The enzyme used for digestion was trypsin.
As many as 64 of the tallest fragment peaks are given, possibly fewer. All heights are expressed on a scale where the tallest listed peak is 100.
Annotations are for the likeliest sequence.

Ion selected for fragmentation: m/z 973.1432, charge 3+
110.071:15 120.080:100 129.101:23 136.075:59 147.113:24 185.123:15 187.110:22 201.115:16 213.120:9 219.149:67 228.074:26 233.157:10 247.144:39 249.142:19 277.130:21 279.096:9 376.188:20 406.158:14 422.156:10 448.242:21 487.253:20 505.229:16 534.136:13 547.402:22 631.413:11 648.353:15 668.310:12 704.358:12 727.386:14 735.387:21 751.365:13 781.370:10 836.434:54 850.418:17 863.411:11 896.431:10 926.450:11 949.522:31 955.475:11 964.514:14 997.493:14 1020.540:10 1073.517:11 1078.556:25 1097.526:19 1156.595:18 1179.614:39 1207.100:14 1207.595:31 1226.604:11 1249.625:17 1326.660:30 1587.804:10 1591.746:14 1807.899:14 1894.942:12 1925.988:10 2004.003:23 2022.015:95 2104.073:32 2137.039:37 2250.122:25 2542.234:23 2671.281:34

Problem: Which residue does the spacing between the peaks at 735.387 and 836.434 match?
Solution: Gap 101.047: threonine (T), residue mass 101.048.

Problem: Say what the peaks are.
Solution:
y(1) +K: 147.113
y(4) +SDV: 448.242
y(6) +SI: 648.353
y(7) +S: 735.387
y(8) +T: 836.434
y(9) +I: 949.522
y(10) +E: 1078.556
y(11) +T: 1179.614
y(12) +F: 1326.660
y(14) +NF: 1587.804
y(18): 2022.015
y(19) +D: 2137.039
y(20) +L: 2250.122
y(21)++ +Y: 1207.100
y(22) +E: 2542.234
y(23) +E: 2671.281
b(2) +VF: 247.144
b(3) +E: 376.188
b(4) +E: 505.229
b(6) +YL: 781.370
b(13): 1591.746
y(1)-H2O: 129.101
y(18)-H2O: 2004.003
b(21)-H2O++: 1226.604
a(2): 219.149
internal FEE: 406.158
internal EEY: 422.156
imm(H): 110.071
imm(F): 120.080
imm(Y): 136.075
y(21)++ isotope: 1207.595

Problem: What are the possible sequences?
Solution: VFEEYLDPISHNFFTEITSSISDVK 99%

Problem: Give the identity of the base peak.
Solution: m/z 120.080 is labelled imm(F), which refers to the immonium ion of phenylalanine.

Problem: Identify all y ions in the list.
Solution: y1, y4, y6, y7, y8, y9, y10, y11, y12, y14, y18, y19, y20, y21, y22 and y23.